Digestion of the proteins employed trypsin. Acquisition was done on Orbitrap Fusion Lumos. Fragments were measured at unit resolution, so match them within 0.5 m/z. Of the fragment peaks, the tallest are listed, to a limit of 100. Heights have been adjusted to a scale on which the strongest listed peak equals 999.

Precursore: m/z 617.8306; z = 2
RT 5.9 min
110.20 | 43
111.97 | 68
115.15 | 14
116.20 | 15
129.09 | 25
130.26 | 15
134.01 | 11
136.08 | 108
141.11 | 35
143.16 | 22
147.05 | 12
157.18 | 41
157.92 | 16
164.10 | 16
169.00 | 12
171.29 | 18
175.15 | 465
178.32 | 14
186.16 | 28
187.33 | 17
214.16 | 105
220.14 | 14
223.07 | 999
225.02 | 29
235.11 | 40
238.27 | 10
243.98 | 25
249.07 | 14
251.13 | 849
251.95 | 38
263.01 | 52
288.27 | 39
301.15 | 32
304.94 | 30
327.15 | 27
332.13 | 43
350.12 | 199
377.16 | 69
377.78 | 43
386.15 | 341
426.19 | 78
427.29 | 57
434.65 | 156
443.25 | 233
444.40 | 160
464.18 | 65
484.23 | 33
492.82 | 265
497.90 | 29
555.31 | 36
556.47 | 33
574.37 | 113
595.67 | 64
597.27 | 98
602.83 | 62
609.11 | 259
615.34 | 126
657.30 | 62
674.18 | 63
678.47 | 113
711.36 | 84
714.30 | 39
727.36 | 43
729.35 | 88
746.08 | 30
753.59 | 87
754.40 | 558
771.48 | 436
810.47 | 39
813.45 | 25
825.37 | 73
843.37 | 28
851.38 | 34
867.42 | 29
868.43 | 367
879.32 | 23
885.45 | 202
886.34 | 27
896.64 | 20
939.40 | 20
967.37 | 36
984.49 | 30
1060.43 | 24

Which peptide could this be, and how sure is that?
1. SYVNPTELRR (confident)

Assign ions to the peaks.
imm(Y) at 136.08, y1-H2O at 157.18, y1 at 175.15, a2 at 223.07, b2 at 251.13, b3-H2O at 332.13, b3 at 350.12, y6++ at 386.15, y7++ at 443.25, b4 at 464.18, y8++ at 492.82, y4-H2O at 555.31, y9++ at 574.37, p-H2O++ at 609.11, y5-NH3 at 657.30, y6-NH3 at 754.40, y6 at 771.48, y7-H2O at 867.42, y7 at 885.45, y7 isotope at 886.34, y8 at 984.49, b9 at 1060.43

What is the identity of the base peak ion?
m/z: 223.07 | Ion: a2 | Description: the first 2 residues (SY), charge 1+, minus CO